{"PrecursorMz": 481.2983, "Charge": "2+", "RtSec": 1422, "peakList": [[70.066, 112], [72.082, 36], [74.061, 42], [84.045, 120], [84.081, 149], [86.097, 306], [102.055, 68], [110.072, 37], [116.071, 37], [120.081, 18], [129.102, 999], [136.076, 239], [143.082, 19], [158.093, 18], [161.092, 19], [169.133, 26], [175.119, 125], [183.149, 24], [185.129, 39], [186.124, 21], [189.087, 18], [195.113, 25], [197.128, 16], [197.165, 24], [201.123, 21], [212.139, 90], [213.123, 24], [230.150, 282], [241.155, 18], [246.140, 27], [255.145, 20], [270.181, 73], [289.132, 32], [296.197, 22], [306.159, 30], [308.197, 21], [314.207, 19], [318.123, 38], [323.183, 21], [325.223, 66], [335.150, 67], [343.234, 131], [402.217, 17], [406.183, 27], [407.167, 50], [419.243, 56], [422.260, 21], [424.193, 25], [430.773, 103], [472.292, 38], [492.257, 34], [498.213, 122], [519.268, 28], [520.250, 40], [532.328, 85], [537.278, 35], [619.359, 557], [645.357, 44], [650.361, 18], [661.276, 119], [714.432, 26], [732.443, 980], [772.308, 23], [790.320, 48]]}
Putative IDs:
  TKLSLIMR [0.99]
Modified residues: none
Molecular formula: C42H80N12O11S
Precursor error: +3.1 ppm
Share of listed intensity explained: 54%
Bonds covered: 7 of 7
What each peak is: 175.119 (y1); 306.159 (y2); 419.243 (y3); 532.328 (y4); 619.359 (y5); 732.443 (y6); 430.773 (y7^2+); 230.150 (b2); 343.234 (b3); 158.093 (y1-NH3); 289.132 (y2-NH3); 402.217 (y3-NH3); 714.432 (y6-H2O); 422.260 (y7-NH3^2+); 212.139 (b2-H2O); 213.123 (b2-NH3); 325.223 (b3-H2O); 74.061 (a1); 472.292 (prec-H2O^2+); 201.123 (internal-LS); 296.197 (internal-LSL-H2O); 314.207 (internal-LSL); 84.081 (imm. K-NH3); 86.097 (imm. L/I)

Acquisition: The sample material stems from Homo sapiens. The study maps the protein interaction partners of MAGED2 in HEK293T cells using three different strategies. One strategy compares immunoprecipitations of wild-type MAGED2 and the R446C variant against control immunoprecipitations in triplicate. Sample details: strain: HEK293T; material: cells; treatment: MAGED2 R446C bait; genotype: MAGED2 R446C. Proteins were subjected to digestion with trypsin. Peptides were fragmented with HCD.